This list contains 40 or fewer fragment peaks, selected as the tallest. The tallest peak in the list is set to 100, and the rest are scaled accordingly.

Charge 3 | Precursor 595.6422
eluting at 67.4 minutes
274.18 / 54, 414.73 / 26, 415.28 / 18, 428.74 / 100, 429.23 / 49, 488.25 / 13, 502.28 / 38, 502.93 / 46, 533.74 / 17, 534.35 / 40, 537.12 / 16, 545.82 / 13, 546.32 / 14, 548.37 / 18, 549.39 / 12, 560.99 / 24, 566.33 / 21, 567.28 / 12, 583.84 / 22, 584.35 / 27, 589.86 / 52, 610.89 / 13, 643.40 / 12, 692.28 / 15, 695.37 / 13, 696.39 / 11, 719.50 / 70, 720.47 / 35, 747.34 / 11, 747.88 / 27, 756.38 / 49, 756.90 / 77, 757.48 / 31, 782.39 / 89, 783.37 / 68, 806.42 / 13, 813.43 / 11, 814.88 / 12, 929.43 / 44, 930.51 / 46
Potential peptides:
#1 [+304.2071]-VLSDHFSEYEVR | secure
Modifications: a TMTpro tag on the N-terminus; Molecular formula: C74[13C]7H122N18[15N]2O25; Cleavages seen: 7 of 11; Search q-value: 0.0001; Protein: KanY protein (KY5_6795, A0A291QK33); Residues: 33-44; Organism: Streptomyces formicae; Neutral mass: 1783.905 Da; Order taken from the database: V1-D4, V11-R12
Peak annotations: 274.18: y2, 428.74: b5^2, 502.28: b6^2, 533.74: y8^2, 545.82: b7^2, 548.37: y4-H2O, 566.33: y4, 589.86: precursor-H2O^3, 692.28: b9^2, 695.37: y5, 719.50: b4, 720.47: b4 isotope, 747.34: b10-H2O^2, 756.38: b10^2, 782.39: y6, 929.43: y7

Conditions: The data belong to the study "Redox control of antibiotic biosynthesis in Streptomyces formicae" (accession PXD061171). Source organism: Streptomyces formicae. Conditions of this sample: material: whole-cell biomass; medium: SFM agar; time: 5 days growth. Peptides were produced with trypsin as the protease. Instrument: Orbitrap Eclipse, CID. The fragment scans are low resolution (about ±0.5 m/z).